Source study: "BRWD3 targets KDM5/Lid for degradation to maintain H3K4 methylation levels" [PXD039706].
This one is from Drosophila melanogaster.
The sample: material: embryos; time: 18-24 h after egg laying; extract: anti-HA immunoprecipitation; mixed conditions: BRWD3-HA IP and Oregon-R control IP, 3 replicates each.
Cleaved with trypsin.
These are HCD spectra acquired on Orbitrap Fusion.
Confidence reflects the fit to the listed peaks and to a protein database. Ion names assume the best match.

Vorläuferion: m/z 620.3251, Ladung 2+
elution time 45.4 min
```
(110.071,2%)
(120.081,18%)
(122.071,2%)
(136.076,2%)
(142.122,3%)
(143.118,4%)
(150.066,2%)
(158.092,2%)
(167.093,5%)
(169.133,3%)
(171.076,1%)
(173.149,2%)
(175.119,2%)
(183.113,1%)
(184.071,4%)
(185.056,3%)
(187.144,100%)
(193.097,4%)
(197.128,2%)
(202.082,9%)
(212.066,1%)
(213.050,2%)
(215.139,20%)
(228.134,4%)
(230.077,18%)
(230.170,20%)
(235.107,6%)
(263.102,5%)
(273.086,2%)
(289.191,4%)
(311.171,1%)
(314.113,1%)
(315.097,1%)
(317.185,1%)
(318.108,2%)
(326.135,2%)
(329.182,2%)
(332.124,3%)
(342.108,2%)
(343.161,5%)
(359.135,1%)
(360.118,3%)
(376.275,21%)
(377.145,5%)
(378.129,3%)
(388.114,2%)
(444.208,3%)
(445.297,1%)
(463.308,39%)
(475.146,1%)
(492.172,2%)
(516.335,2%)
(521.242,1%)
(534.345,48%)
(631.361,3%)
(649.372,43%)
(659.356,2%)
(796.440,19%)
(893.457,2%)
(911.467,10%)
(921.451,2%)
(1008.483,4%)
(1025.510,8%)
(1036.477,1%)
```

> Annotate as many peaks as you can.
376.275 y(1) +K[+229.1629]
463.308 y(2) +S
534.345 y(3) +A
649.372 y(4) +D
796.440 y(5) +F
911.467 y(6) +D
1025.510 y(7) +N
215.139 b(2) +TL
329.182 b(3) +N
444.208 b(4) +D
445.297 y(2)-H2O
516.335 y(3)-H2O
631.361 y(4)-H2O
893.457 y(6)-H2O
1008.483 y(7)-NH3
197.128 b(2)-H2O
311.171 b(3)-H2O
187.144 a(2)
202.082 int ND-CO
228.134 int LN
230.077 int ND
235.107 int DF-CO
263.102 int DF
343.161 int LND
377.145 int NDF
378.129 int DFD
492.172 int NDFD
120.081 imm(F)
230.170 intact tag

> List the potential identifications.
  TLNDFDASK[+229.1629] | secure

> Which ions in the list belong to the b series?
b2, b3 and b4.